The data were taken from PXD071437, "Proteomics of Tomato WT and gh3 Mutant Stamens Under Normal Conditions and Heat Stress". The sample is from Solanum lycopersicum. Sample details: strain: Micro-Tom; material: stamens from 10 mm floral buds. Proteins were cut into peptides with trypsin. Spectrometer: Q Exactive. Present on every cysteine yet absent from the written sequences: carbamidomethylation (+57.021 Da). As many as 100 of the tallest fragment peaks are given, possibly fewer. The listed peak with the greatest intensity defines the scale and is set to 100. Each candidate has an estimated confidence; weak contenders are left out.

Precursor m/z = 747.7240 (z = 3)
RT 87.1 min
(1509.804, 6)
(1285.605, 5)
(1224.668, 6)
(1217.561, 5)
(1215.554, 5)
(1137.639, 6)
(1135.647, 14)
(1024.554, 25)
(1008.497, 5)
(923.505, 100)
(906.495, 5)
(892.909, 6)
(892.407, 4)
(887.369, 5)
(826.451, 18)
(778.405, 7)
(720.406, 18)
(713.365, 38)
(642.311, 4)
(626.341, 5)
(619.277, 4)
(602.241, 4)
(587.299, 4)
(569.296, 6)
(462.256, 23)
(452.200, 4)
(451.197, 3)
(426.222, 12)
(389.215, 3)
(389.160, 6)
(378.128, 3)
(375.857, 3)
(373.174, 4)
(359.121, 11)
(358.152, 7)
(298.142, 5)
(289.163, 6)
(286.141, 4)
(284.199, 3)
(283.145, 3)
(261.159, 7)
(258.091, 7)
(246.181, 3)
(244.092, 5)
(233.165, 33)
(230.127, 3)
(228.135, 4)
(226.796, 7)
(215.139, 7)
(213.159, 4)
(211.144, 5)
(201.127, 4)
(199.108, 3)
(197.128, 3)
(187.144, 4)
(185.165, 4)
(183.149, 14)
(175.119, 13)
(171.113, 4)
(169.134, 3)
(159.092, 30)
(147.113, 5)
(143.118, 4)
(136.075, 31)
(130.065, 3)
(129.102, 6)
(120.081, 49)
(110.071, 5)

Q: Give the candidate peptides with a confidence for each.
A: LFDDQLGLDSLTPISSIHNR
Chance of being right: 0.99

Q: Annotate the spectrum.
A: 175.119 = y1, 289.163 = y2, 426.222 = y3, 626.341 = y5, 713.365 = y6, 826.451 = y7, 923.505 = y8, 462.256 = y8 2+, 1024.554 = y9, 1137.639 = y10, 1224.668 = y11, 1509.804 = y14, 261.159 = b2, 619.277 = b5, 602.241 = b5-NH3, 233.165 = a2, 143.118 = internal LG-CO, 171.113 = internal LG, 183.149 = internal PI-CO, 187.144 = internal LT-CO, 197.128 = internal LT-H2O, 199.108 = internal TP, 211.144 = internal PI, 215.139 = internal LT, 244.092 = internal DQ, 284.199 = internal LGL, 286.141 = internal GLD, 359.121 = internal DDQ, 373.174 = internal GLDS, 378.128 = internal FDD, 110.071 = imm. H, 120.081 = imm. F

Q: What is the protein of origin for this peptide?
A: UDP-sulfoquinovose synthase (SQD1, C0LIR3), residues 124 to 143.

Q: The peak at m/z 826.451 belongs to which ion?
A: The peak at m/z 826.451 is assigned to y7, which represents the last 7 residues (ISSIHNR), charge 1+.

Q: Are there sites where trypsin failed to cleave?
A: No missed sites.

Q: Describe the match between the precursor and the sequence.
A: theoretical_mz=747.7218; error=+2.9 ppm.